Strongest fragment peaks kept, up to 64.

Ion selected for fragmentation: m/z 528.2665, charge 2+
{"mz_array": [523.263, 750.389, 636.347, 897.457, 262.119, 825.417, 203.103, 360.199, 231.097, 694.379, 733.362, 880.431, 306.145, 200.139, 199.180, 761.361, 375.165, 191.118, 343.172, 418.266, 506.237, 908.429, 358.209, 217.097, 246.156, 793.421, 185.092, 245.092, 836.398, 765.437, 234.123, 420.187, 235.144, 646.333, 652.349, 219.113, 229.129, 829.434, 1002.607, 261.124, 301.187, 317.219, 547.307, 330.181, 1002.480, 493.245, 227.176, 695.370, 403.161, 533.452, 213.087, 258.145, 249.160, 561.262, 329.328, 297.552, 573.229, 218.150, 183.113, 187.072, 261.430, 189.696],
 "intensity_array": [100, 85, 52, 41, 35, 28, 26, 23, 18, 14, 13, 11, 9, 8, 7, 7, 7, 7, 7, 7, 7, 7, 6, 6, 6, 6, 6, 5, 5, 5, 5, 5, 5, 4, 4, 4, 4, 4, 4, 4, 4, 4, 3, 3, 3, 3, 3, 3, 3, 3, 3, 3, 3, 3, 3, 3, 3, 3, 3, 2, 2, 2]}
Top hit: SAFNIYNAR (prob. 0.99)
Mods: none
Molecular formula: C47H70N14O14
Bonds covered: 6 of 8
Protein's organism: Chlorobaculum tepidum
Measured neutral mass: 1054.518 Da
Residues the ladder does not order: S1-A2, A8-R9
Assigned peaks:
  523.26 y4
  750.39 y6
  636.35 y5
  897.46 y7
  262.12 int FN
  360.20 y3
  733.36 y6-NH3
  880.43 y7-NH3
  306.15 b3
  191.12 int AF-CO
  343.17 y3-NH3
  506.24 y4-NH3
  246.16 y2
  234.12 int FN-CO
  420.19 b4
  219.11 int AF
  229.13 y2-NH3
  403.16 b4-NH3
Looks chimeric with: TEMFETGIK, 2+, precursor 528.26. Ions: b2 231.10, y3 317.22, y4 418.27, y5 547.31, y6 694.38, y7 825.42

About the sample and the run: The sample was prepared from Chlorobaculum tepidum TLS. Proteins were proteolysed with trypsin. MS/MS fragmentation: HCD.